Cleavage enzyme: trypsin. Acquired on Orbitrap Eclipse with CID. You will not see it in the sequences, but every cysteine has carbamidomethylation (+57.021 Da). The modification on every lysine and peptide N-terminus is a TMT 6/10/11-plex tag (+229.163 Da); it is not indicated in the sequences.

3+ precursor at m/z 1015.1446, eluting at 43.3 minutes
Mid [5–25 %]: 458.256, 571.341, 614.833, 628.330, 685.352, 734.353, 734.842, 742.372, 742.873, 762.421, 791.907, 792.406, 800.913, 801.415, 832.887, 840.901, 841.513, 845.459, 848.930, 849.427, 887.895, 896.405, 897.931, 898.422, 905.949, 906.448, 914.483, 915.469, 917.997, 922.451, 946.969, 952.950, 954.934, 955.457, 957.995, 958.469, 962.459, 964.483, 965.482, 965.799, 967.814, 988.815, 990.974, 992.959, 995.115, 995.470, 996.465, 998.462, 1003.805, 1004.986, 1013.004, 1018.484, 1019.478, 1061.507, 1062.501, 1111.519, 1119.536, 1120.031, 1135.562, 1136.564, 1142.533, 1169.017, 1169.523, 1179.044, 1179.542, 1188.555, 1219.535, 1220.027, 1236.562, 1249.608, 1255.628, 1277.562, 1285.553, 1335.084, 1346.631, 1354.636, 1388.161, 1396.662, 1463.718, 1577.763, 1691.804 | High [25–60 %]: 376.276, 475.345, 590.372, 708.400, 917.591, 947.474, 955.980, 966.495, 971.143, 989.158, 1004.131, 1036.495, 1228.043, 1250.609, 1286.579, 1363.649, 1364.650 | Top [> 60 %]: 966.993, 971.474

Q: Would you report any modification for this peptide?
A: Yes, the peptide is modified: phosphorylation on S6.

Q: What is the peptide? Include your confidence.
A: NNIHHS(ph)NNINNVNNVNCGDDVK
Match confidence: 99%

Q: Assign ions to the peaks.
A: {"y1": 376.276, "b2": 458.256, "y2": 475.345, "b3": 571.341, "y3": 590.372, "b9-H3PO4++": 628.330, "b10-H3PO4++": 685.352, "b4": 708.400, "b11-H3PO4++": 742.372, "y5": 762.421, "b12-H3PO4++": 791.907, "b12++": 840.901, "b5": 845.459, "b13-H3PO4++": 848.930, "b13-H3PO4++ isotope": 849.427, "b14-H3PO4++": 905.949, "b6-H3PO4": 914.483, "y6": 922.451, "b14++": 954.934, "b15-H2O++": 995.470, "y7-H2O": 1018.484, "y7": 1036.495, "y18-H3PO4++": 1119.536, "y18-H3PO4++ isotope": 1120.031, "y8": 1135.562, "y8 isotope": 1136.564, "y19-H2O++": 1228.043, "y9": 1249.608, "y9 isotope": 1250.609, "y10-NH3": 1346.631, "y10": 1363.649, "y10 isotope": 1364.650}